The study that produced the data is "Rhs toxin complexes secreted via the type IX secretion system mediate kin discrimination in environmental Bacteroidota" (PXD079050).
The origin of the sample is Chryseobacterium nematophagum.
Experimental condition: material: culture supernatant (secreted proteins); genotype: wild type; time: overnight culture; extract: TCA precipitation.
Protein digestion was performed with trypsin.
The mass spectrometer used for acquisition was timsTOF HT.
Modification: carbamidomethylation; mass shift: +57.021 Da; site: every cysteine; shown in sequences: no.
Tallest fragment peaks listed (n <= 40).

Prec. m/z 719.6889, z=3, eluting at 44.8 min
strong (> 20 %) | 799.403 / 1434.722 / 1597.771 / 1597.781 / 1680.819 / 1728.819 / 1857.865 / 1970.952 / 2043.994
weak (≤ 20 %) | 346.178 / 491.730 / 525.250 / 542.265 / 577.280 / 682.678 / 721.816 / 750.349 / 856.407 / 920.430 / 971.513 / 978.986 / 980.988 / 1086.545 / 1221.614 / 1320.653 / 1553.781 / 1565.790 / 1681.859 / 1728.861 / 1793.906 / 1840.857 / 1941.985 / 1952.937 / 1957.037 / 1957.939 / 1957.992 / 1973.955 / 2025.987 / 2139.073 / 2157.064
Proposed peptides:
- ISYLDSYTKDNSSFILYK	0.90
Molecular formula: C100H149N21O32
Precursor mass error: -10.6 ppm
Matched intensity: 18%
Cleavages seen: 7 of 17
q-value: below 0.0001
Measured neutral mass: 2156.045 Da
Residues the ladder does not order: S6-K9, N11-K18
Explained peaks: y8 at 971.51, y9 at 1086.55, y13 at 1565.79, y14 at 1680.82, y15 at 1793.91, y16²⁺ at 978.99, y17 at 2043.99, y17-H2O at 2025.99, b3-H2O at 346.18